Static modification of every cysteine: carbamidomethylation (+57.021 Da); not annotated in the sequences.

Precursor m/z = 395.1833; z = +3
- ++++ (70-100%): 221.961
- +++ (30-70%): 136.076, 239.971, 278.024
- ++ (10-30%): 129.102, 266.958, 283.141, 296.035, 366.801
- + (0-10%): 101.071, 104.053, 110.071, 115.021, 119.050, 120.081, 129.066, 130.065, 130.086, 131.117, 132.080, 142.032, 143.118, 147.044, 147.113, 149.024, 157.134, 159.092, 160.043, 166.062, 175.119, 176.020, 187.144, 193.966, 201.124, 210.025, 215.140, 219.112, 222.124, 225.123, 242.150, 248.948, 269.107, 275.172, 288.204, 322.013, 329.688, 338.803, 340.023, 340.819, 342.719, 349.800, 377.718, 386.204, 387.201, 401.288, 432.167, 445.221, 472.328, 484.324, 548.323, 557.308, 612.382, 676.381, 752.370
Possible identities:
1) YMHWYQQK: low
Measured neutral mass: 1182.528 Da
Identified fragments:
- y(1), 147.11
- y(2), 275.17
- y(5), 752.37
- y(6)²⁺, 445.22
- b(3), 432.17
- y(1)-H2O, 129.10
- y(1)-NH3, 130.09
- y(3)-NH3, 386.20
- Imm-Q, 101.07
- Imm-M, 104.05
- Imm-H, 110.07
- Imm-Y, 136.08
- Imm-W, 159.09

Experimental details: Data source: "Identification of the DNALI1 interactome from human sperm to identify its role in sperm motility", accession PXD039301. The sample material stems from Homo sapiens. Sample conditions: material: sperm; treatment: IgG control immunoprecipitation; extract: immunoprecipitate, in-gel digest. Digestion: trypsin. The instrument used was Orbitrap Fusion. Note that fragments of known charge are reported as if singly charged.